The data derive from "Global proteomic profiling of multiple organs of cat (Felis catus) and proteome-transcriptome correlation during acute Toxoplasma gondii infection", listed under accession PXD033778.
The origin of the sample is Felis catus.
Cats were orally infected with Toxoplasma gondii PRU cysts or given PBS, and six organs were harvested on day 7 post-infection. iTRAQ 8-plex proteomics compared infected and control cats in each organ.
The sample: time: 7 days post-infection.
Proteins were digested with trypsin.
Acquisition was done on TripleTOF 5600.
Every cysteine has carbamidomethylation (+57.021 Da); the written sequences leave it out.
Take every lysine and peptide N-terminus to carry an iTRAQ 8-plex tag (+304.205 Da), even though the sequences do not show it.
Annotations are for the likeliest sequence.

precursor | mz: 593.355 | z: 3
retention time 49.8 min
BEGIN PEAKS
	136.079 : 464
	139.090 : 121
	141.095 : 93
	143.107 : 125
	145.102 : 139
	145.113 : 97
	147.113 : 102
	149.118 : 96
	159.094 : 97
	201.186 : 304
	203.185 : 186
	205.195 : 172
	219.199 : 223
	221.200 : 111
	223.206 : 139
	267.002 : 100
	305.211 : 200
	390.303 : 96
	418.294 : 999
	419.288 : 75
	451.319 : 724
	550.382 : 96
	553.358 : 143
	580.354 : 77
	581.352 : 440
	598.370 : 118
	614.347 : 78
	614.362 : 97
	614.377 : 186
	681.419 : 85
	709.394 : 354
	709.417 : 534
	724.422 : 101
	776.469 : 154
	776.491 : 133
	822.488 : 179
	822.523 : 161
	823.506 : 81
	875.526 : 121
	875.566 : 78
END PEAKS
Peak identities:
418.294  b1
451.319  y1
709.417  b3
136.079  imm. Y
581.352  b2
305.211  whole tag
614.377  y2
822.488  b4
553.358  a2
724.422  y3-H2O
390.303  a1
681.419  a3
Top candidate: LYQLLTQYK (0.99)
Modifications: only the fixed ones | Elemental formula: C70[13C]14H136N18[15N]2O21 | Matched intensity: 53% | Cleavages seen: 6 of 8 | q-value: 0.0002 | Protein's organism: Felis catus | Order not fixed by the main ion series: L5-Q7